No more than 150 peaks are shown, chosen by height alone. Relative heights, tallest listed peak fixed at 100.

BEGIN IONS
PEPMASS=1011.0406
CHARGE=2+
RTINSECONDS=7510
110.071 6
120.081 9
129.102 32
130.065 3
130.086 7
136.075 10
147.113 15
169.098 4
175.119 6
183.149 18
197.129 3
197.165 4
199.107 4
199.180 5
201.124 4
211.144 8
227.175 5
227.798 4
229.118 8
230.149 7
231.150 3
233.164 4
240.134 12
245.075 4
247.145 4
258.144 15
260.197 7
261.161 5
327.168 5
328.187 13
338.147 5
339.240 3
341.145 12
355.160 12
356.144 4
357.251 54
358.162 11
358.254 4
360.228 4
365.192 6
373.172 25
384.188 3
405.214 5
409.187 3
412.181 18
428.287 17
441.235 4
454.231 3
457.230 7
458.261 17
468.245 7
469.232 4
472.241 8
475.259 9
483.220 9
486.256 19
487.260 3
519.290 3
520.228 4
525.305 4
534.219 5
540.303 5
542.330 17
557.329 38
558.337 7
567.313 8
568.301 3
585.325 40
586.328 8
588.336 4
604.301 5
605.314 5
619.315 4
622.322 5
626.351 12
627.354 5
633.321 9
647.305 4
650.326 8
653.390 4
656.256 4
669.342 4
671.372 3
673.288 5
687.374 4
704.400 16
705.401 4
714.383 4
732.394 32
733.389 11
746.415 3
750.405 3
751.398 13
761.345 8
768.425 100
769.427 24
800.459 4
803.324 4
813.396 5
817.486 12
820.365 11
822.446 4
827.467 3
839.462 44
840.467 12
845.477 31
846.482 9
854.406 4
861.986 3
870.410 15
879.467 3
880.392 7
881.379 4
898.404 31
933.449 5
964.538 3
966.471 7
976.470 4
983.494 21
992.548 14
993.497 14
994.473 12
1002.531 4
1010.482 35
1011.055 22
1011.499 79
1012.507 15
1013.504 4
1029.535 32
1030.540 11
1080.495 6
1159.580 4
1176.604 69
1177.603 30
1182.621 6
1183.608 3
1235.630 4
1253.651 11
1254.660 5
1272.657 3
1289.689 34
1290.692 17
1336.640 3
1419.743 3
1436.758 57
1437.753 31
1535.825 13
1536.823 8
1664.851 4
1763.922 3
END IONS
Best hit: KEDLVFIFW(+3.99)APENAPLK (prob. 90%)
Mods: oxidation to kynurenine on W9; Molecular formula: C97H145N21O26; Monoisotopic mass: 2020.0670 Da; Precursor error: -0.2 ppm; Matched intensity: 69%; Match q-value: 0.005; Protein's organism: Mus musculus; Neutral mass: 2020.067 Da; Residues whose order the peaks leave open: K1-E2
Annotated peaks: 120.081 (Imm-F), 129.102 (y1-18), 130.086 (y1-17), 147.113 (y1), 169.098 (int(AP)), 183.149 (int(PL-28)), 201.124 (int(DL-28)), 211.144 (int(PL)), 229.118 (int(DL)), 230.149 (a2), 233.164 (int(FI-28)), 240.134 (b2-18), 245.075 (int(ED)), 247.145 (int(VF)), 258.144 (b2), 260.197 (y2), 261.161 (int(FI)), 328.187 (int(DLV)), 338.147 (int(FW(+3.99))), 339.240 (y3-18), 341.145 (int(PEN)), 355.160 (b3-18), 356.144 (b3-17), 357.251 (y3), 358.162 (int(EDL)), 358.254 (y3 isotope), 360.228 (int(LVF)), 373.172 (b3), 409.187 (int(FW(+3.99)A)), 412.181 (int(APEN)), 428.287 (y4), 457.230 (int(EDLV)), 458.261 (a4), 468.245 (b4-18), 469.232 (b4-17), 475.259 (int(DLVF)), 486.256 (b4), 487.260 (b4 isotope), 525.305 (y5-17), 542.330 (y5), 557.329 (a5), 558.337 (a5 isotope), 567.313 (b5-18), 568.301 (b5-17), 585.325 (b5), 586.328 (b5 isotope), 622.322 (int(PENAPL)), 671.372 (y6), 704.400 (a6), 705.401 (a6 isotope), 714.383 (b6-18), 732.394 (b6), 751.398 (y7-17), 768.425 (y7), 769.427 (y7 isotope), 817.486 (a7), 827.467 (b7-18), 839.462 (y8), 840.467 (y8 isotope), 845.477 (b7), 846.482 (b7 isotope), 992.548 (b8), 1002.531 (precursor-17^2), 1029.535 (y9), 1030.540 (y9 isotope), 1159.580 (y10-17), 1176.604 (y10), 1177.603 (y10 isotope), 1182.621 (b9), 1253.651 (b10), 1254.660 (b10 isotope), 1272.657 (y11-17), 1289.689 (y11), 1290.692 (y11 isotope), 1419.743 (y12-17), 1436.758 (y12), 1437.753 (y12 isotope), 1535.825 (y13), 1536.823 (y13 isotope), 1763.922 (y15)

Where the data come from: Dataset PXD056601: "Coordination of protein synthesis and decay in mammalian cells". The sample was prepared from Mus musculus. Proteolysis was carried out with trypsin. Fragmentation: HCD; instrument: Orbitrap Exploris 480.